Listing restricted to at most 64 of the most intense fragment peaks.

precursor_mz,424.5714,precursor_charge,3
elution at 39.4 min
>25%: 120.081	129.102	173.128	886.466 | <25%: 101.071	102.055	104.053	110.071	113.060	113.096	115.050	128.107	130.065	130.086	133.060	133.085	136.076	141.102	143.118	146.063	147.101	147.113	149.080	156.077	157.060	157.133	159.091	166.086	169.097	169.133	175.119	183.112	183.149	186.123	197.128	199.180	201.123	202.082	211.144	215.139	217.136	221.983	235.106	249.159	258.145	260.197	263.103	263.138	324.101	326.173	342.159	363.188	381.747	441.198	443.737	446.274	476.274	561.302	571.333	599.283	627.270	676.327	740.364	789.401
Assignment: SIGKPLDDWLK
ID confidence: 99%
Modified residues: none; Formula: C59H94N14O17; Mass error: +0.2 ppm; Matched intensity: 47%; Backbone bonds with an ion: 8 of 10; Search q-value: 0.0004; Peptide ends: one end was not made by the enzyme
Fragment annotation:
ion	m/z
y1-H2O	129.102
y1-NH3	130.086
y1	147.113
Imm-W	159.091
a2	173.128
b2-H2O	183.112
b2	201.123
b3	258.145
y2	260.197
int(PLD)	326.173
int(PLDD)	441.198
y7^2	443.737
y3	446.274
y4	561.302
y5	676.327
int(PLDDWL)	740.364
y7	886.466

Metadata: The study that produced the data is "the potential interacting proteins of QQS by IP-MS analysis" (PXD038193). Sample species: Arabidopsis thaliana. Anthers at flower stages 12-15 were collected; proteins were immunoprecipitated via the FLAG or GFP tag and analysed by LC-MS/MS on an LTQ instrument. Recorded for this sample: material: anthers; time: flower stage 12-15; genotype: QQS overexpression (35S:QQS-GFP); extract: anti-GFP immunoprecipitation. The protease used was trypsin. For these measurements the instrument was LTQ and fragmentation was done by HCD.